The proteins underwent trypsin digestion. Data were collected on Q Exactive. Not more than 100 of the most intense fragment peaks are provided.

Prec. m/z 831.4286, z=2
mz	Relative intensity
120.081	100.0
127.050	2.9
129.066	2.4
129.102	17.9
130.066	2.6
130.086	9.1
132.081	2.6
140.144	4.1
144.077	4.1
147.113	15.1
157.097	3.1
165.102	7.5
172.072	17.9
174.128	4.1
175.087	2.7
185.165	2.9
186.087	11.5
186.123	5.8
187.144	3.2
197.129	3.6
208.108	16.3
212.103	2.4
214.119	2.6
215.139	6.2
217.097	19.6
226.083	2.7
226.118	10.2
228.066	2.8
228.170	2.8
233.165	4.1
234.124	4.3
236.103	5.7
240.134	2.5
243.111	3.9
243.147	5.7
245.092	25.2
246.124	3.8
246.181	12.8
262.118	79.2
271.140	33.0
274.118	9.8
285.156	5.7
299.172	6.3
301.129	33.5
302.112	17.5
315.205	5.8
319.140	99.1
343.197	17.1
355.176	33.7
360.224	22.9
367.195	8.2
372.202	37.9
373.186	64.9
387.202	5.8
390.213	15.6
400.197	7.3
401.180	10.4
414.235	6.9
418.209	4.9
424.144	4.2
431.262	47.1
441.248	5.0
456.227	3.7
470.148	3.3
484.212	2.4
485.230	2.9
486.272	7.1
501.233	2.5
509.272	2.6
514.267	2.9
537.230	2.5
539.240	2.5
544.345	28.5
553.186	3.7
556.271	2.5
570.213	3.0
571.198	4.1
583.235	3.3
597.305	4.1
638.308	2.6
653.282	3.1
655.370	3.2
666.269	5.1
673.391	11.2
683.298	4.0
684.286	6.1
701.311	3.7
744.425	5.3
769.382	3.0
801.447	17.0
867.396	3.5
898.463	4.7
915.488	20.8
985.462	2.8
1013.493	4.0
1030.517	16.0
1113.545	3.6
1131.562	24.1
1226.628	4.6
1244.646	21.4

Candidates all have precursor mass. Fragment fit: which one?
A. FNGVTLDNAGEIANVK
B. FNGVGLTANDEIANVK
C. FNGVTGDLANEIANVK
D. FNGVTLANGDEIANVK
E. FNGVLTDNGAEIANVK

E, namely FNGVLTDNGAEIANVK. Matches (b and y ions) = 13 for A, 10 for B, 11 for C, 11 for D and 15 for E.

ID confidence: almost certain, 99%
Fragment matches:
120.081: Imm-F
319.140: b3
262.118: b2
431.262: y4
301.129: b3-H2O
271.140: internal-NGV
544.345: y5
245.092: b2-NH3
1131.562: y11
360.224: y3
1244.646: y12
915.488: y9
172.072: internal-NG
129.102: y1-H2O
302.112: b3-NH3
343.197: y3-NH3
801.447: y8
1030.517: y10
390.213: a4
147.113: y1
246.181: y2
186.087: internal-AN
673.391: y6
401.180: b4-NH3
130.086: y1-NH3
400.197: b4-H2O
414.235: y4-NH3
299.172: internal-IAN
215.139: internal-LT
186.123: internal-NV-CO
285.156: internal-ANV
744.425: y7
418.209: b4
898.463: y9-NH3
1226.628: y12-H2O
234.124: a2
144.077: internal-NG-CO
1013.493: y10-NH3
243.111: internal-NGA
197.129: internal-LT-H2O
1113.545: y11-H2O
187.144: internal-LT-CO
157.097: internal-GV
514.267: b5-NH3
228.170: y2-H2O
214.119: internal-NV
129.066: internal-GA